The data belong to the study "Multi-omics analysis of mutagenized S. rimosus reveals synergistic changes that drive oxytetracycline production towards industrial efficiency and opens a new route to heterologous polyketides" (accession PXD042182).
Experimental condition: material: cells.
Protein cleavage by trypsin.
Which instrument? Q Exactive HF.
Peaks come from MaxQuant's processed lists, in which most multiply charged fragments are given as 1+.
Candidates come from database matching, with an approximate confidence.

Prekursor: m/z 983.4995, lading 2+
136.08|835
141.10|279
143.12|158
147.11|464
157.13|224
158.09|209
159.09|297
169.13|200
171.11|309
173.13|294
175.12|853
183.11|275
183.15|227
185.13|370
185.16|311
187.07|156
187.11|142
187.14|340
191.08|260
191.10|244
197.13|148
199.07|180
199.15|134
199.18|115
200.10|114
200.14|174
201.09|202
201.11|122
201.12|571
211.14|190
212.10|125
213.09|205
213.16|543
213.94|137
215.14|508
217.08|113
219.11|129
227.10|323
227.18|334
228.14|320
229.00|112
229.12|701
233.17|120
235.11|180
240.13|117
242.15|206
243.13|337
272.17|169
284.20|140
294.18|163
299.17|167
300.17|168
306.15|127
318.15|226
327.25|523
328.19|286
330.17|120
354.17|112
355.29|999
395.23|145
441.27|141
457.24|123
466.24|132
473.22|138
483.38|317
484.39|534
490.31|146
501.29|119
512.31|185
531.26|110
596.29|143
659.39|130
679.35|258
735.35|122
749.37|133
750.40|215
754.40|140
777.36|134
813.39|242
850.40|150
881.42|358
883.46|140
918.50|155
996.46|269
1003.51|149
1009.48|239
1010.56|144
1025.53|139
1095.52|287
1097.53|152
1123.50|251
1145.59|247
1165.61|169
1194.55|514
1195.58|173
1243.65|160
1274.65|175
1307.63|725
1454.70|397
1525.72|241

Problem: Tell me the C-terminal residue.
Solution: R = arginine.

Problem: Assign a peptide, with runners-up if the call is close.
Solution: DIVLAFLADEEAGGVYGAR (near certain)

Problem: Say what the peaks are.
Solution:
  175.12 y1
  136.08 imm(Y)
  1307.63 y13
  229.12 b2
  201.12 a2
  1194.55 y12
  1454.70 y14
  328.19 b3
  679.35 y7
  1123.50 y11
  1525.72 y15
  750.40 y8
  158.09 y1-NH3
  512.31 b5
  441.27 b4
  284.20 VLA internal
  466.24 y4
  659.39 b6

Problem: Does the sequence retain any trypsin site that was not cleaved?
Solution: No missed cleavages.

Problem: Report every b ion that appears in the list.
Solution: b2, b3, b4, b5 and b6.

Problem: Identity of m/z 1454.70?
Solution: The signal at m/z 1454.70 is annotated y14: the last 14 residues (FLADEEAGGVYGAR), charge 1+.